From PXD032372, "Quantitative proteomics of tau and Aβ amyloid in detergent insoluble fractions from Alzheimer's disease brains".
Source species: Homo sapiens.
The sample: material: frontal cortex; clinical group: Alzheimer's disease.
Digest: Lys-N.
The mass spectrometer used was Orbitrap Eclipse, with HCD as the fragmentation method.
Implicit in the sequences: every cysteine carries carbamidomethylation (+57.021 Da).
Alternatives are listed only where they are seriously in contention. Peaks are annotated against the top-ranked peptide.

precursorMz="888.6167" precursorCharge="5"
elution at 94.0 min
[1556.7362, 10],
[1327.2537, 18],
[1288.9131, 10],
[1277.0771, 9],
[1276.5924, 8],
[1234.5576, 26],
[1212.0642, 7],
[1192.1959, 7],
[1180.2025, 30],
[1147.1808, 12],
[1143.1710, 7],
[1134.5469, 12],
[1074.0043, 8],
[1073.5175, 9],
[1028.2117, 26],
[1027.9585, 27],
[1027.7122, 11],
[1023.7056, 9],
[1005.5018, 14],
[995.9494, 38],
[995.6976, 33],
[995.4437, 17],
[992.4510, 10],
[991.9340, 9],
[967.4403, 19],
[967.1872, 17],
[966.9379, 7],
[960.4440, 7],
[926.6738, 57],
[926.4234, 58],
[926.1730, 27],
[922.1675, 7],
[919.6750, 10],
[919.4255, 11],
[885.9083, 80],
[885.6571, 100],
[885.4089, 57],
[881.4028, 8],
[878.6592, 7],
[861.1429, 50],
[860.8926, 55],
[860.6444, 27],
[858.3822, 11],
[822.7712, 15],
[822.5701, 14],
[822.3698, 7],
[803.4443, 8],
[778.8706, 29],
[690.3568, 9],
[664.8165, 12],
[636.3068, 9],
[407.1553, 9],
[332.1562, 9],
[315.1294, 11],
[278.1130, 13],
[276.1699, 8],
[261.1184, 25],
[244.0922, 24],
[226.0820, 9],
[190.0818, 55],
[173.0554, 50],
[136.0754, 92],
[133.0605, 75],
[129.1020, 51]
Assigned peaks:
133.0605,y1
190.0818,y2
261.1184,y3
332.1562,y4
276.1699,b2
690.3568,b5
803.4443,b6
1005.5018,b8
1134.5469,b9
636.3068,b10^2
664.8165,b11^2
1556.7362,b13
778.8706,b13^2
858.3822,b23^3
173.0554,y2-NH3
244.0922,y3-NH3
315.1294,y4-NH3
407.1553,internal YNE
136.0754,imm. Y
Candidate: KFWEVISDEHGIDPTGSYHGDSDLQLERINVYYNEAAGN (strong, 90%)
PTMs: none | Formula: C196H284N52O67 | Calculated monoisotopic mass: 4438.0414 Da | Matched intensity: 31% | Bonds covered: 13 of 38 | Organism: Homo sapiens